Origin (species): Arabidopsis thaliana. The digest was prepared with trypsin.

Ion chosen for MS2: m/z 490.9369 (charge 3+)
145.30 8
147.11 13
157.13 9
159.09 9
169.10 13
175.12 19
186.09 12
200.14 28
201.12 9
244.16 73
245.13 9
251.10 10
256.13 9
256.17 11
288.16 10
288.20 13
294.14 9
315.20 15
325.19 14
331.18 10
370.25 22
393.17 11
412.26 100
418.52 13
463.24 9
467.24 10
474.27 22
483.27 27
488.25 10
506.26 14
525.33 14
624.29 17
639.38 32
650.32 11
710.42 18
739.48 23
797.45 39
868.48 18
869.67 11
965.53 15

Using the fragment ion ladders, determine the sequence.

Precursor: m/z 490.9369; charge: 3+; neutral mass: 1469.789 Da.

For the y series, read from the C-terminus and start from water plus a proton (19.018):
y1 147.11: +128.09 = K
y2 244.16: +97.05 = P
y3 315.20: +71.04 = A
y4 412.26: +97.06 = P
y5 525.33: +113.07 = L/I
y6 639.38: +114.05 = N
y7 710.42: +71.04 = A
y8 797.45: +87.03 = S
y9 868.48: +71.03 = A
y10 965.53: +97.05 = P
Delta (MH+ - last y): 505.27 = a gap, left open

b ions read from the N-terminal end; the starting point is a proton (1.007):
b ion 256.17: +255.16 = a gap (could be R + V, in either order)
b ion 506.26: +250.09 = a gap (could be S + Y, in either order)

Sequence with mass gaps: <gap 255.16><gap 250.09>PASANLPAPK. Leu and Ile weigh the same, so both are written L.

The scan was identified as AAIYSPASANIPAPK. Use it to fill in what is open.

AAI weighs 255.158, for the gap of 255.16.
YS weighs 250.095, for the gap of 250.09.
Calculated mass 1469.788 Da; observed 1469.789 Da.

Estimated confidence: near certain
Ions assigned: y1 = 147.11, y2 = 244.16, y3 = 315.20, y4 = 412.26, y5 = 525.33, y6 = 639.38, y7 = 710.42, y8 = 797.45, y9 = 868.48, y10 = 965.53, y10++ = 483.27, b3 = 256.17, b5 = 506.26, y10-H2O++ = 474.27, b5-H2O = 488.25, internal PA = 169.10, internal AN = 186.09, internal YS = 251.10, internal SPA = 256.13, internal NIP = 325.19